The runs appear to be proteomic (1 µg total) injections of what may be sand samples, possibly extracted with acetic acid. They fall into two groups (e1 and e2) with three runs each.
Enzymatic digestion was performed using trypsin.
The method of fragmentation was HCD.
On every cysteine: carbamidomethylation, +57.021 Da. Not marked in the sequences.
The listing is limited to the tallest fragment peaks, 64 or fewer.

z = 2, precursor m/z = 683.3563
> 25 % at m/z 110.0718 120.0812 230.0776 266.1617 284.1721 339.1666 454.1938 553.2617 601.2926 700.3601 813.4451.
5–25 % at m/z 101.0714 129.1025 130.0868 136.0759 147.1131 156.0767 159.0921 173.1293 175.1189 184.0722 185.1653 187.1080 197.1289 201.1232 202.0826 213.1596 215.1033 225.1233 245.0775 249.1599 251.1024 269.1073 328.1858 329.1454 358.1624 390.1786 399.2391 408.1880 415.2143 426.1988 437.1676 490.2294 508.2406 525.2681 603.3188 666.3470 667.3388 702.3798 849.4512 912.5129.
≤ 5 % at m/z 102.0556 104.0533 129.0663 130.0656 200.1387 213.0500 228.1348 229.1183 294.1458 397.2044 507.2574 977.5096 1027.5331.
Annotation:
147.11 y1
284.17 y2
415.21 y3
601.29 y4
700.36 y5
813.45 y6
912.51 y7
1027.53 y8
225.12 b2
339.17 b3
454.19 b4
553.26 b5
666.35 b6
129.10 y1-H2O
130.09 y1-NH3
266.16 y2-H2O
397.20 y3-H2O
437.17 b4-NH3
197.13 a2
426.20 a4
525.27 a5
185.17 internal VL-CO
187.11 internal DV-CO
200.14 internal LN-CO
202.08 internal ND-CO
213.16 internal VL
215.10 internal DV
228.13 internal LN
230.08 internal ND
269.11 internal MH
328.19 internal DVL
329.15 internal NDV
399.24 internal LVW
101.07 imm Q
104.05 imm M
110.07 imm H
159.09 imm W
First choice: (-17.03)-QLNDVLVWMHK (99%)
Modifications: cyclisation to pyroglutamate on the N-terminus; Calculated monoisotopic mass: 1364.6911 Da; Mass error: +5.1 ppm; Intensity explained: 77%; Bond coverage: 9 of 10; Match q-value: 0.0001; Observed mass: 1364.698 Da; Residues whose order the peaks leave open: Q1-L2